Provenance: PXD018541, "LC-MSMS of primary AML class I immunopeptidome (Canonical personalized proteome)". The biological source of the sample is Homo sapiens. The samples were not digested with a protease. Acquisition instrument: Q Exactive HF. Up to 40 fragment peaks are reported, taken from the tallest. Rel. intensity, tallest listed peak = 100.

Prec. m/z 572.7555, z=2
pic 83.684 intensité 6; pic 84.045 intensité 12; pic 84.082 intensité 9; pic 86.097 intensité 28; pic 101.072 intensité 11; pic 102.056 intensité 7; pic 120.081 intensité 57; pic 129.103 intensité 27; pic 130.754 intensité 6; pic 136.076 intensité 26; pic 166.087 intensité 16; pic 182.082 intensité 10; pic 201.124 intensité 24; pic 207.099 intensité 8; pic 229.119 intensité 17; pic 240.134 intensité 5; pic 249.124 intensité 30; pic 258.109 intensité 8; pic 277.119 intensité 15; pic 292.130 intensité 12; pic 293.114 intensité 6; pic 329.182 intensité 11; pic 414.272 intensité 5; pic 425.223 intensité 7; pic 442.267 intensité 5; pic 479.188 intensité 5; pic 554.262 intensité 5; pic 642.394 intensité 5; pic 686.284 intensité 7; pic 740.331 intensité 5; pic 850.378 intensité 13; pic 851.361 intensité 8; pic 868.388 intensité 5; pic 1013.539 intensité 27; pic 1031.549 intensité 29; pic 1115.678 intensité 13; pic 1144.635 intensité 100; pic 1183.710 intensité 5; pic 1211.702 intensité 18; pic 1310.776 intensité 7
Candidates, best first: {"FEQDAEKMF": 0.99}
Modifications: none; Precursor mass error: +5.1 ppm; Backbone bonds with an ion: 5 of 8; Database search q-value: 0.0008; Neutral mass: 1143.496 Da; Residues whose order the peaks leave open: F1-E2, D4-A5, K7-M8
Annotation: 166.087 y(1), 425.223 y(3), 554.262 y(4), 740.331 y(6), 868.388 y(7), 277.119 b(2), 850.378 y(7)-H2O, 851.361 y(7)-NH3, 249.124 a(2), 329.182 internal AEK, 84.045 imm(E-H2O), 84.082 imm(K-NH3), 101.072 imm(Q), 102.056 imm(E), 120.081 imm(F)